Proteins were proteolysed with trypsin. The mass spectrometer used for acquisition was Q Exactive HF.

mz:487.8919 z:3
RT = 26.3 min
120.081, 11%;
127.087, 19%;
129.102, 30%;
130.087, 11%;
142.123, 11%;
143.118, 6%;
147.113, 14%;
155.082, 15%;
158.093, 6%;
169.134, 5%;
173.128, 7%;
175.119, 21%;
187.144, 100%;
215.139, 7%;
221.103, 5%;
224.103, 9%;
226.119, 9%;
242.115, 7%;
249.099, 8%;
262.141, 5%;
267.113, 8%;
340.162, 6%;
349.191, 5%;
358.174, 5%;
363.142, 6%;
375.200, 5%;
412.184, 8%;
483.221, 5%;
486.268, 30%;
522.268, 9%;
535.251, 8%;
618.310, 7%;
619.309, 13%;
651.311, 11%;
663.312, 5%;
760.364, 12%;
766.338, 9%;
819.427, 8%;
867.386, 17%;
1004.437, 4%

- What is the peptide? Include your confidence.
  TINEHTDEFAER (99%)

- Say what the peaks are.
  120.08,imm(F)
158.09,y1-NH3
175.12,y1
187.14,a2
215.14,b2
358.17,y3-NH3
375.20,y3
522.27,y4
651.31,y5
766.34,y6
867.39,y7
1004.44,y8

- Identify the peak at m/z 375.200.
  m/z 375.200: y3, the last 3 residues (AER), charge 1+.

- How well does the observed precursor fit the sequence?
  Against the calculated m/z of 487.8917, the error is +0.5 ppm.

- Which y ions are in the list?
  y1, y3, y4, y5, y6, y7 and y8.